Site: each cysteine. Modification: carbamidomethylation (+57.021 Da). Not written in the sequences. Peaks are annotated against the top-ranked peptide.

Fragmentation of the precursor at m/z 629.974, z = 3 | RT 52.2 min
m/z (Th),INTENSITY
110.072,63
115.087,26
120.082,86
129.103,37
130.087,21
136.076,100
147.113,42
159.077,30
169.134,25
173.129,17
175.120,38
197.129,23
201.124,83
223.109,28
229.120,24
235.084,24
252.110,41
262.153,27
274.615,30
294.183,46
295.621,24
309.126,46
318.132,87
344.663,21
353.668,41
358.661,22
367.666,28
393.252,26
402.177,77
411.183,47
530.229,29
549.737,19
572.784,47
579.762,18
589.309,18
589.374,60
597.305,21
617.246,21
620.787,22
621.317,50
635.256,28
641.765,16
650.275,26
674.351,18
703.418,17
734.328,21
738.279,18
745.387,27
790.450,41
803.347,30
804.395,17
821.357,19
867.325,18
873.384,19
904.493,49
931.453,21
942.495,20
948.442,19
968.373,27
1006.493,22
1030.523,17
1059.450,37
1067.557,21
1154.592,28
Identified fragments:
- 110.07: immonium H
- 120.08: immonium F
- 129.10: y1-H2O
- 130.09: y1-NH3
- 136.08: immonium Y
- 147.11: y1
- 197.13: y3²⁺
- 274.62: b5²⁺
- 294.18: y2
- 309.13: b6-H2O²⁺
- 318.13: b6²⁺
- 358.66: b7-H2O²⁺
- 367.67: b7²⁺
- 393.25: y3
- 402.18: b8-H2O²⁺
- 411.18: b8²⁺
- 549.74: b10²⁺
- 589.37: y5
- 617.25: b6-H2O
- 635.26: b6
- 641.77: b12-NH3²⁺
- 650.28: b12²⁺
- 703.42: y6
- 734.33: b7
- 790.45: y7
- 803.35: b8-H2O
- 821.36: b8
- 904.49: y8
- 1067.56: y9
- 1154.59: y10
First choice: HSQ(deam)HGSVSYNSNPVVFK
Posterior probability: 99%
Also possible: none
Elemental formula: C83H122N24O27
Share of listed intensity explained: 56%
Cleavages seen: 11 of 16
Protein: Filaggrin (FLG, P20930)
Measured neutral mass: 1886.900 Da
Order taken from the database: H1-G5, P13-V14

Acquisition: Organism: Homo sapiens. Sample conditions: material: saliva; clinical group: healthy. Enzymatic digestion was performed using trypsin. Fragmentation: HCD.